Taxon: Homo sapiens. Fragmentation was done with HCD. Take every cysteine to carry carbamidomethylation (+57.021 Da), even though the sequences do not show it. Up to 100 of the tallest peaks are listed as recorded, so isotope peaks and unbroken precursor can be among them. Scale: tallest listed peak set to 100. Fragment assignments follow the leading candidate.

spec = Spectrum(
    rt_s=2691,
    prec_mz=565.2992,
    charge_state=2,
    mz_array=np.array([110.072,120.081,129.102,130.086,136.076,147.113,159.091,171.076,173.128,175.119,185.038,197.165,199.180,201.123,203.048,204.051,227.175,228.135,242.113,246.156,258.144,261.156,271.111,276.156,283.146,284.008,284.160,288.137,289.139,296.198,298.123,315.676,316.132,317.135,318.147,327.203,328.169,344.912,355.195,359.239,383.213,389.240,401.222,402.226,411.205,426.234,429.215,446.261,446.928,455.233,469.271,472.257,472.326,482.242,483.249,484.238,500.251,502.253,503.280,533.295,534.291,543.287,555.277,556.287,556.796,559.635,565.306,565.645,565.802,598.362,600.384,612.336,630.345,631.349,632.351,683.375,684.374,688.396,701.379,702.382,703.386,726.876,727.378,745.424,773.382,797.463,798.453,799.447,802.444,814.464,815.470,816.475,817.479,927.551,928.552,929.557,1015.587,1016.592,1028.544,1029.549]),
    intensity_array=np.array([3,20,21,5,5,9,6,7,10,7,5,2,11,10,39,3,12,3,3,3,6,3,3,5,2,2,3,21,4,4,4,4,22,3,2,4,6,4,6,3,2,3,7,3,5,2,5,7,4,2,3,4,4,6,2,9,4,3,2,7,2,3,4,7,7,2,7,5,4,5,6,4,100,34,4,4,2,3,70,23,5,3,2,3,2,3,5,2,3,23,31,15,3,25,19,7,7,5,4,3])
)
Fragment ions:
- y1 +K, 147.113
- y2 +E, 276.156
- y3 +L, 389.240
- y4 +G, 446.261
- y5 +S, 533.295
- y6 +P, 630.345
- y6++, 315.676
- y7 +A, 701.379
- y8 +L, 814.464
- y9 +L, 927.551
- b1 +[Acetyl]-C, 203.048
- b2 +L, 316.132
- b3 +L, 429.215
- b4 +A, 500.251
- y1-H2O, 129.102
- y1-NH3, 130.086
- y2-H2O, 258.144
- y6-H2O, 612.336
- y7-H2O, 683.375
- b2-H2O, 298.123
- b3-H2O, 411.205
- b4-H2O, 482.242
- a2, 288.137
- a3, 401.222
- a4, 472.257
- internal LL-CO, 199.180
- internal LL, 227.175
- internal PSG, 242.113
- internal PSGL, 355.195
- internal PSGLE, 484.238
- b1 13C, 204.051
- a2 13C, 289.139
- b2 13C, 317.135
- a3 13C, 402.226
- b4-H2O 13C, 483.249
- y6 13C, 631.349
- y6 13C2, 632.351
- y7-H2O 13C, 684.374
- y7 13C, 702.382
- y7 13C2, 703.386
- y9 13C, 928.552
- y9 13C2, 929.557
Rank 1: [Acetyl]-CLLAPSGLEK, very strong
Modifications: acetylation on the N-terminus
Monoisotopic mass: 1128.5849 Da
Matched intensity: 66%
Bonds covered: 9 of 9
Source protein: Aldehyde dehydrogenase family 3 member B2 (ALDH3B2, P48448)
Position in protein: 347-356